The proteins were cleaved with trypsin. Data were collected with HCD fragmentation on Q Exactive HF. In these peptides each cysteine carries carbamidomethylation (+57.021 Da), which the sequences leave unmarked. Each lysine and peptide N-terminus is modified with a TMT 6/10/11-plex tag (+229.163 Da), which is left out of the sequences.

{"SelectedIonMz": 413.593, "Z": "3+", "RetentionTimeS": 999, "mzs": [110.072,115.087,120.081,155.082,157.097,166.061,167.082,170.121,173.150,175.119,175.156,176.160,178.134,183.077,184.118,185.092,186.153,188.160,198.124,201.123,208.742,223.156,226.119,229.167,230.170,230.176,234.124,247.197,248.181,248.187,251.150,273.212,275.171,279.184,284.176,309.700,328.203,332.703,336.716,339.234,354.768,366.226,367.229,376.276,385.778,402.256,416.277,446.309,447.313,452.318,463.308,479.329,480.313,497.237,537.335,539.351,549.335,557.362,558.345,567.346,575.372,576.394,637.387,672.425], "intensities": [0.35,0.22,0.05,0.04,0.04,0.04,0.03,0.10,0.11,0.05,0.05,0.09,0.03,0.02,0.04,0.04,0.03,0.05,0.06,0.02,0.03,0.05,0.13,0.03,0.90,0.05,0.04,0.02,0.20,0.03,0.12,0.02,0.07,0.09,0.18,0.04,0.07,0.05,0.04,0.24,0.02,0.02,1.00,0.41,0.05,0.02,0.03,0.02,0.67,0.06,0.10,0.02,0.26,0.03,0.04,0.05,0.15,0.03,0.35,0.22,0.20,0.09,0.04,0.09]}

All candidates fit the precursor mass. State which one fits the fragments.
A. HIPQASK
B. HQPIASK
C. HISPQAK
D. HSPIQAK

C, i.e. HISPQAK. Matched b and y ions per candidate: 5 for A, 4 for B, 11 for C and 6 for D.

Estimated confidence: very strong
Peak labels: 376.276 = y1 | 447.313 = y2 | 575.372 = y3 | 672.425 = y4 | 336.716 = y4^2 | 367.229 = b1 | 184.118 = b1^2 | 480.313 = b2 | 567.346 = b3 | 284.176 = b3^2 | 332.703 = b4^2 | 557.362 = y3-18 | 558.345 = y3-17 | 328.203 = y4-17^2 | 549.335 = b3-18 | 275.171 = b3-18^2 | 339.234 = a1 | 452.318 = a2 | 539.351 = a3 | 157.097 = internal SP-28 | 167.082 = internal SP-18 | 185.092 = internal SP | 198.124 = internal PQ-28 | 201.123 = internal IS | 226.119 = internal PQ | 110.072 = Imm-H | 230.170 = intact tag